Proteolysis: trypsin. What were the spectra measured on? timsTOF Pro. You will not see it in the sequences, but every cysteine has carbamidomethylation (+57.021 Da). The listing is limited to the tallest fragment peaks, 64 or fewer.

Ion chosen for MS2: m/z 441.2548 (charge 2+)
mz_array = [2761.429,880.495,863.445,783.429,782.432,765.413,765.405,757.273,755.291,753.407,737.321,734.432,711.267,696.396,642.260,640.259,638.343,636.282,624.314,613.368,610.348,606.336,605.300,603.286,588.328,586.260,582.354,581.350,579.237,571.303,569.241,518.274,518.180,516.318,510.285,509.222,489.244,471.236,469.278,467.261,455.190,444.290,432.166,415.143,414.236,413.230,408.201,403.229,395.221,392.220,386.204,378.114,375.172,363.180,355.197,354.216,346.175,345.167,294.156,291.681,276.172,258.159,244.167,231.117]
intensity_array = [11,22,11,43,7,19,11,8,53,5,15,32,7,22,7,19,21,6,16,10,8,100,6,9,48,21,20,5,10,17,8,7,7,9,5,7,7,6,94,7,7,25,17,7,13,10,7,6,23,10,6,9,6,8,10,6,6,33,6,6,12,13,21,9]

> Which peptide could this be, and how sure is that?
FKHPQPK
Confidence: near certain

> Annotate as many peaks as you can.
244.167 [y2] | 258.159 [b2-H2O] | 276.172 [b2] | 354.216 [y3-H2O] | 355.197 [y3-NH3] | 363.180 [int(HPQ)] | 395.221 [b3-H2O] | 413.230 [b3] | 469.278 [y4] | 510.285 [b4] | 606.336 [y5] | 610.348 [a5] | 638.343 [b5] | 734.432 [y6]

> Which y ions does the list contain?
y2, y4, y5 and y6.

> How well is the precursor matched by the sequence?
The deviation from the calculated m/z of 441.2532 is +3.5 ppm.

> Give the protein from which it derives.
1,4-alpha-glucan branching enzyme (OXD698_LOCUS2486, A0A818ICF6, Adineta steineri), residues 176 to 182; the same sequence is also encoded elsewhere (other genes: 5).

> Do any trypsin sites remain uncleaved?
The missed-cleavage count is 1, with no cut after K2.